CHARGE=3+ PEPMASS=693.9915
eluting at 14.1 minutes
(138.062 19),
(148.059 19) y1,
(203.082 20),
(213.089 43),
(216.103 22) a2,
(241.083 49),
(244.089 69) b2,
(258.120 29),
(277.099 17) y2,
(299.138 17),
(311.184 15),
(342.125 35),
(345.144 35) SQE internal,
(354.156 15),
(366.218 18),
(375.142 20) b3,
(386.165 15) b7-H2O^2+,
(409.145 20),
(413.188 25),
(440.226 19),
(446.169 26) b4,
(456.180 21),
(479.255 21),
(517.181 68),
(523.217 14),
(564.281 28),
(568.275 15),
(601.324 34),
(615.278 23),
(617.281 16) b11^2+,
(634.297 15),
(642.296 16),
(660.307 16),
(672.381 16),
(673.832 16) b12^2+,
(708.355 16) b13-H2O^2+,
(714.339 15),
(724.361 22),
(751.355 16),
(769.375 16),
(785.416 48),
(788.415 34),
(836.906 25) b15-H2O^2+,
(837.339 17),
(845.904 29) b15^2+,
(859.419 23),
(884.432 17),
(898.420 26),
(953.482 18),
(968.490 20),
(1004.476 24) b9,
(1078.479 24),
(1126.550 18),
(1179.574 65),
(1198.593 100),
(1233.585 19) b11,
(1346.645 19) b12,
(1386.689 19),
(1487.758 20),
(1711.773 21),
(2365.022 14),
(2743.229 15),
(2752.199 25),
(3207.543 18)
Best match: DQMAQKSQSTQISQELEE - 99%
Modified residues: none | Elemental formula: C83H138N24O36S | Calculated mass: 2078.9426 Da | Precursor mass error: +4.8 ppm | Share of listed intensity explained: 24% | Backbone bonds with an ion: 9 of 17 | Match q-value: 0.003 | Source protein: Low affinity immunoglobulin epsilon Fc receptor (FCER2, P06734) | Precursor neutral mass: 2078.953 Da | Order taken from the database: D1-Q2, Q5-S9, T10-Q11, S13-E15

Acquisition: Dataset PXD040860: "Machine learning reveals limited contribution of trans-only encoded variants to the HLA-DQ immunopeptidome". Organism of origin: Homo sapiens. Recorded for this sample: run type: fraction series; strain: IHW09013; material: HLA-homozygous B lymphoblastoid cells; medium: RPMI with 15% fetal bovine serum and sodium pyruvate; extract: HLA-DQ-bound peptides (SPVL3 antibody affinity eluate); fraction: RP-HPLC fraction 18. Proteolytic digestion was not part of the sample preparation. The mass spectrometer was TripleTOF 5600.